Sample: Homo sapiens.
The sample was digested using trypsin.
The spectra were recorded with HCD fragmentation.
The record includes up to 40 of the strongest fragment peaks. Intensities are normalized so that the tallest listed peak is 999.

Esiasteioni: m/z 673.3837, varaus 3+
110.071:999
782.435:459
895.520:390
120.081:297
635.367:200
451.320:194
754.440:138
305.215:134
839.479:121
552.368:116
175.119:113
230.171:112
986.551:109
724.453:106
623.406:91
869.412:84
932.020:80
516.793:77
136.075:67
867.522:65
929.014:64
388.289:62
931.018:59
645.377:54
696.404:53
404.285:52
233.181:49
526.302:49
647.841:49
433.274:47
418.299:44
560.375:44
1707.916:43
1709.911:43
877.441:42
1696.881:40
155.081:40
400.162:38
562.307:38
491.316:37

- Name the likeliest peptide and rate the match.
  [TMTpro]-SVSGFLHFDTATK[TMTpro] (confidence 90%)

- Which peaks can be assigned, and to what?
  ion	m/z
Imm-H	110.071
b(5)	782.435
b(6)	895.520
Imm-F	120.081
b(4)	635.367
y(1)	451.320
a(5)	754.440
intact tag	305.215
y(5)	839.479
y(2)	552.368
y(6)	986.551
y(4)	724.453
y(3)	623.406
b(7)²⁺	516.793
a(6)	867.522
b(9)²⁺	647.841
internal HFD	400.162
y(7)²⁺	562.307
b(2)	491.316

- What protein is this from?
  Nuclear pore complex protein Nup205 (NUP205, Q92621), residues 1165 to 1177.

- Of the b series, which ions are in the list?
  b2, b4, b5, b6, b7 and b9.